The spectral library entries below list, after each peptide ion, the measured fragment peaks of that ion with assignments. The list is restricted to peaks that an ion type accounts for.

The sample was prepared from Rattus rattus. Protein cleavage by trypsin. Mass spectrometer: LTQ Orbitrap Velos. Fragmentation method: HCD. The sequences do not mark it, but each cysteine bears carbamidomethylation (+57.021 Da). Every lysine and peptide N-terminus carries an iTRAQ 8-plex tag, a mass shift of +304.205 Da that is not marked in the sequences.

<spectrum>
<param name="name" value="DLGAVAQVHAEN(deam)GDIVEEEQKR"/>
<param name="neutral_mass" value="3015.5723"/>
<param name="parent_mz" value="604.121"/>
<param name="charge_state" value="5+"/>
<peak_mz>110.071 143.117 171.113 175.118 200.103 209.103 228.133 237.133 299.171 305.210 365.195 368.240 420.235 432.762 436.229 453.172 497.282 533.319 552.799 561.804 590.341 598.341 611.337 633.382 653.660 661.377 667.880 686.682 698.378 753.048 753.903 760.447 786.072 811.417 841.912 864.512 866.927 875.941 911.458 959.539 979.991 980.489 993.560 1122.607</peak_mz>
<RelativeIntensity>23 11 7 8 21 17 5 8 11 5 4 5 100 9 8 5 16 18 6 35 72 5 33 12 21 62 14 6 6 36 24 7 10 18 12 4 5 18 23 5 10 16 4 7</RelativeIntensity>
<ion>"imm H" "int LG-CO" "int LG" "y1" "int AQ" "int HA" "int QV" "int VH" "int VAQ" "cleaved tag" "int QVH" "y3^2+" "b1" "y4^2+" "int AQVH" "int HAEN(deam)" "y5^2+" "b2" "y6-H2O^2+" "y6^2+" "b3" "b9^2+" "y7^2+" "a4" "y14^3+" "b4" "y8^2+" "y15^3+" "b11^2+" "y17^3+" "y10^2+" "b5" "y18^3+" "y11^2+" "b14^2+" "y4" "y12-H2O^2+" "y12^2+" "y13^2+" "b7" "y14^2+" "y14^2+ isotope" "y5" "y6"</ion>
</spectrum>
Confidence: 0.98